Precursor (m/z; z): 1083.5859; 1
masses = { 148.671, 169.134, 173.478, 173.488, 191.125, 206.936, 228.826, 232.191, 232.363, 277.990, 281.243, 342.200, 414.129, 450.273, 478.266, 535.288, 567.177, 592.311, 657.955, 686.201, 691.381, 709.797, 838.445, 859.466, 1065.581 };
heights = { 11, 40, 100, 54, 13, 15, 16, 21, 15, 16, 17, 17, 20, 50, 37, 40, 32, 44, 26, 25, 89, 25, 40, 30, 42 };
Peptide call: [Gln->pyro-Glu]-QLGPVGGVFNL, 99%
Monoisotopic mass: 1082.5760 Da
Share of listed intensity explained: 45%
Cleavages seen: 6 of 10
Protein: Fatty acid synthase (FASN, P49327)
Order taken from the database: Q1-L2, G3-V5, N10-L11
Matched peaks: 450.273 -> a5 | 478.266 -> b5 | 535.288 -> b6 | 592.311 -> b7 | 691.381 -> b8 | 838.445 -> b9 | 859.466 -> y9 | 1065.581 -> p-H2O

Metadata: This sample is of Homo sapiens origin. Recorded for this sample: run type: fraction series; strain: SK-N-MC expressing HLA-A*02:01; material: cells; health: Ewing sarcoma; treatment: untreated; extract: HLA class I peptides (bb7.2 immunoprecipitation); fraction: 4. The peptides were measured without protease digestion. Spectrometer: Orbitrap Fusion.